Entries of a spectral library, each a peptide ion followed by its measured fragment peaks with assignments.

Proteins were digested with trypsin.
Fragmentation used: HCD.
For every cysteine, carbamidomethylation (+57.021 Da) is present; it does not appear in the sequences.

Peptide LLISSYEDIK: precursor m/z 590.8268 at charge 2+
• 147.113 / 23 (y1)
• 157.061 / 4
• 159.091 / 6
• 168.077 / 6
• 171.076 / 3
• 171.113 / 4
• 173.128 / 4 (internal-IS-CO)
• 175.119 / 7
• 185.165 / 15
• 199.070 / 3
• 199.107 / 4
• 199.180 / 100 (a2)
• 201.123 / 7 (internal-IS)
• 213.159 / 6
• 216.102 / 3
• 223.155 / 4
• 227.102 / 4
• 227.175 / 64 (b2)
• 228.134 / 4
• 251.103 / 4 (internal-SY)
• 251.149 / 3
• 260.197 / 16 (y2)
• 263.105 / 4
• 281.161 / 6
• 289.188 / 4
• 293.112 / 7 (internal-YE)
• 309.156 / 16
• 314.133 / 3
• 320.129 / 4
• 373.207 / 22
• 375.225 / 16 (y3)
• 408.142 / 18 (internal-YED)
• 432.254 / 3
• 445.195 / 3
• 495.173 / 11 (internal-SYED)
• 498.230 / 3
• 504.265 / 6 (y4)
• 505.262 / 3
• 508.298 / 4
• 513.929 / 3
• 525.318 / 32
• 546.307 / 4
• 564.198 / 4
• 582.204 / 17
• 585.410 / 6
• 610.041 / 3
• 610.293 / 3
• 624.387 / 6
• 667.328 / 6 (y5)
• 677.279 / 4
• 695.290 / 12
• 731.316 / 11
• 740.818 / 6
• 754.363 / 28 (y6)
• 808.390 / 5
• 821.372 / 5
• 822.374 / 7
• 841.392 / 80 (y7)
• 873.424 / 5
• 905.451 / 14
• 954.477 / 62 (y8)
• 969.463 / 11
• 1067.575 / 7 (y9)
• 1103.694 / 3
Probability: 0.99

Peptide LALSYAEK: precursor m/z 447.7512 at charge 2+
• 147.113 / 25 (y1)
• 149.024 / 30
• 149.045 / 10
• 157.134 / 81 (a2)
• 167.034 / 5
• 167.056 / 14
• 169.053 / 7
• 175.120 / 12
• 185.129 / 54 (b2)
• 196.145 / 11
• 197.129 / 10
• 201.087 / 9 (internal-AE)
• 201.123 / 8 (internal-LS)
• 217.134 / 18
• 223.064 / 9
• 223.108 / 10 (internal-SY-CO)
• 225.044 / 11
• 235.109 / 9 (internal-YA)
• 240.135 / 6
• 244.166 / 11
• 245.129 / 30
• 246.157 / 8
• 251.102 / 14 (internal-SY)
• 258.145 / 24 (y2-H2O)
• 262.140 / 13
• 272.161 / 4 (internal-ALS)
• 276.156 / 25 (y2)
• 301.187 / 13
• 322.140 / 19 (internal-SYA)
• 327.171 / 7
• 343.019 / 10
• 346.177 / 15 (internal-LSY-H2O)
• 347.193 / 42 (y3)
• 354.214 / 3
• 359.029 / 27
• 361.027 / 100
• 364.149 / 3 (internal-YAE)
• 364.188 / 8 (internal-LSY)
• 371.241 / 19
• 375.202 / 5
• 392.199 / 7
• 402.237 / 9
• 403.237 / 10
• 407.231 / 6
• 409.209 / 31
• 417.214 / 5
• 435.225 / 9 (internal-ALSY)
• 437.749 / 7
• 438.248 / 16
• 451.183 / 6 (internal-SYAE)
• 470.310 / 9
• 506.240 / 14
• 507.222 / 12
• 510.257 / 30 (y4)
• 550.308 / 9
• 556.279 / 17
• 597.289 / 69 (y5)
• 650.352 / 6
• 651.354 / 19
• 653.331 / 62
• 692.363 / 5 (y6-H2O)
• 710.374 / 87 (y6)
• 764.414 / 3
• 781.410 / 70 (y7)
Probability: 0.99